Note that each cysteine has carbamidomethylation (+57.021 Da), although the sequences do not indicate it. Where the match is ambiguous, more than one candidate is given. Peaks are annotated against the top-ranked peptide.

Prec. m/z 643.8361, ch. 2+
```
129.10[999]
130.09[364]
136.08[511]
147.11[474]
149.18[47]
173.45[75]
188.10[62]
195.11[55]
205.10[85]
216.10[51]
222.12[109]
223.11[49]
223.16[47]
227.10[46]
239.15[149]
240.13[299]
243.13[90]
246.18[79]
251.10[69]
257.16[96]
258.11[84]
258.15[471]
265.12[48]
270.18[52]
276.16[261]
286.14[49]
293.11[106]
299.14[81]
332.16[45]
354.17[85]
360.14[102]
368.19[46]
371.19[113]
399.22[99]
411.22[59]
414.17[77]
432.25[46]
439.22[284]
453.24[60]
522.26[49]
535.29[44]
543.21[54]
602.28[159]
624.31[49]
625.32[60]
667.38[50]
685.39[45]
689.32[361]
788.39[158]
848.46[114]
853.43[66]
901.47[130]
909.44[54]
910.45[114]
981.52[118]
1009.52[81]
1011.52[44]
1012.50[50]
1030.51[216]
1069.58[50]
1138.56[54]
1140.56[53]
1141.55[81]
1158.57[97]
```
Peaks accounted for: 147.11 y1 | 276.16 y2 | 439.22 y3 | 602.28 y4 | 689.32 y5 | 788.39 y6 | 901.47 y7 | 1030.51 y8 | 1158.57 y9 | 257.16 b2 | 685.39 b6 | 848.46 b7 | 1011.52 b8 | 1140.56 b9 | 129.10 y1-18 | 130.09 y1-17 | 258.15 y2-18 | 1012.50 y8-18 | 1141.55 y9-17 | 239.15 b2-18 | 240.13 b2-17 | 368.19 b3-18 | 667.38 b6-18 | 223.11 int SY-28 | 243.13 int EL | 251.10 int SY | 258.11 int QE | 265.12 int YE-28 | 293.11 int YE | 371.19 int QEL | 414.17 int SYY | 543.21 int SYYE | 136.08 immonium Y
Match: KQELVSYYEK
Assignment confidence: secure, 99%
Runners-up: -
PTMs: none; Formula: C59H91N13O19; Theoretical neutral mass: 1285.6554 Da; Mass error: +1.7 ppm; Matched intensity: 75%; Source protein: DegT/DnrJ/EryC1/StrS aminotransferase family protein (HMPREF0397_1958, D5RFH3); Protein positions: 290-299; Organism: Fusobacterium nucleatum; Measured neutral mass: 1285.658 Da

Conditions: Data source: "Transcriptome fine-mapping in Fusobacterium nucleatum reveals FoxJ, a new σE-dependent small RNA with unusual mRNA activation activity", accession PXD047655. The material is from Fusobacterium nucleatum subsp. nucleatum ATCC 23726. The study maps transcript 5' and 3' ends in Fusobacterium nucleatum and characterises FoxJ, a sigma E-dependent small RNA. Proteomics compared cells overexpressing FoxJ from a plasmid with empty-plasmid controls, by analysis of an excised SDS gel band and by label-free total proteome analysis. Sample conditions: strain: ATCC 23726; material: cells; genome: NZ_CP028109.1. The digest was prepared with trypsin. These are HCD spectra acquired on Orbitrap Fusion.